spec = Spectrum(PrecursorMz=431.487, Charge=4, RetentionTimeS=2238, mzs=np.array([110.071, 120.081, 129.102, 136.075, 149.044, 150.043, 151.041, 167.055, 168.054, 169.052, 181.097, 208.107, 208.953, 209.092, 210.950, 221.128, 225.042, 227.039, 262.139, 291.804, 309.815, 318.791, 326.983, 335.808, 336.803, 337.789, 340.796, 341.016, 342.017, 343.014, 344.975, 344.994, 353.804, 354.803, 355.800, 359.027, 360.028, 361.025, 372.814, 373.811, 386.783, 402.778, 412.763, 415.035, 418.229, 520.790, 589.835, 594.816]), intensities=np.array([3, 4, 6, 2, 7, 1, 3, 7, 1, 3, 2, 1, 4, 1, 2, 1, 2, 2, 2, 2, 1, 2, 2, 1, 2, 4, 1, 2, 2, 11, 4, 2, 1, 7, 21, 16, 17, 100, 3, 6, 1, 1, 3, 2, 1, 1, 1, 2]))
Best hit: QPATFLARSPHVGVKD
Estimated probability: 60%
Other possibilities: -
Measured neutral mass: 1721.919 Da
Annotated peaks:
262.139  y2
418.229  y4
589.835  y11++
208.107  b2-H2O
209.092  b2-NH3
594.816  b11-H2O++
110.071  H immonium
120.081  F immonium

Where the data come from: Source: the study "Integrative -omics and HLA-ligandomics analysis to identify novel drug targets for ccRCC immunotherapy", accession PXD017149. The analysed material came from Homo sapiens. Sample conditions: material: tumor tissue; clinical group: clear cell renal cell carcinoma; extract: HLA class II peptides (Tü39 and L243 immunoprecipitation). Enzyme: none (no digestion step). The fragmentation method was HCD, and the measurements were made on LTQ Orbitrap.